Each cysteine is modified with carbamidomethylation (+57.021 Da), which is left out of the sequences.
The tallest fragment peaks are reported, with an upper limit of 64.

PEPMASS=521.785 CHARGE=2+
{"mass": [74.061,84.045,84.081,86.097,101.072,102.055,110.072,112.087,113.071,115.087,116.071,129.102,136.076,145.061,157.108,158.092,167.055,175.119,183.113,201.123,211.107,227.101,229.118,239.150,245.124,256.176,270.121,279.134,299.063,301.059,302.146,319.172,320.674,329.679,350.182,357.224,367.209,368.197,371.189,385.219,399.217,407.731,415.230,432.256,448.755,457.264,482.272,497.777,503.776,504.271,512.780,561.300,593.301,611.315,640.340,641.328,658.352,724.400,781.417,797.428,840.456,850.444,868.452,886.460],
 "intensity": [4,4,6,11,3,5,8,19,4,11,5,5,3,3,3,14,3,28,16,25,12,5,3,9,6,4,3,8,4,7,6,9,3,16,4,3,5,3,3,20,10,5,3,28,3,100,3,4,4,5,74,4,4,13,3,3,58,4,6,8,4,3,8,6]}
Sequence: EVRPELGSR
Chance of being right: 99%
Mods: none
Theoretical neutral mass: 1041.5567 Da
Share of listed intensity explained: 82%
Bond coverage: 8 of 8
Protein match: Multifunctional protein CAD (CAD, P27708)
Species: Homo sapiens
Measured neutral mass: 1041.555 Da
Termini: one end was not made by the enzyme
Stretches of unproven order: none
Fragment assignments: y8++ at 457.264, precursor-H2O++ at 512.780, y6+ at 658.352, y4+ at 432.256, y1+ at 175.119, a2+ at 201.123, b3+ at 385.219, imm R-NH3 at 112.087, y6++ at 329.679, y1-NH3+ at 158.092, b5+ at 611.315, b2-H2O+ at 211.107, imm L/I at 86.097, y7-NH3++ at 399.217, y3+ at 319.172, b8+ at 868.452, y7-NH3+ at 797.428, y2-NH3+ at 245.124, b7+ at 781.417, y3-NH3+ at 302.146, int. PE at 227.101, a1+ at 102.055, y7++ at 407.731, b3-H2O+ at 367.209, a8+ at 840.456, b5-H2O+ at 593.301, b6+ at 724.400, int. VR at 256.176, y5+ at 561.300, imm E-H2O at 84.045, b4+ at 482.272, y1-H2O+ at 157.108, y8-NH3++ at 448.755, y6-H2O+ at 640.340, y6-H2O++ at 320.674, b3-NH3+ at 368.197, y6-NH3+ at 641.328, b2+ at 229.118, a3+ at 357.224, int. GS at 145.061, b8-H2O+ at 850.444, y4-NH3+ at 415.230

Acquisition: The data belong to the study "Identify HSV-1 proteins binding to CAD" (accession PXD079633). Organism(s): Homo sapiens. The study asks which herpes simplex virus 1 proteins bind the host enzyme CAD, which HSV-1 activates to drive pyrimidine synthesis and RelA deamidation. HEK293T cells expressing Flag-tagged CAD were infected with HSV-1, and CAD complexes were pulled down with anti-Flag beads (IgG beads as control) for LC-MS/MS identification of interacting proteins. enzyme=trypsin. Instrument: Q Exactive (fragmentation by HCD).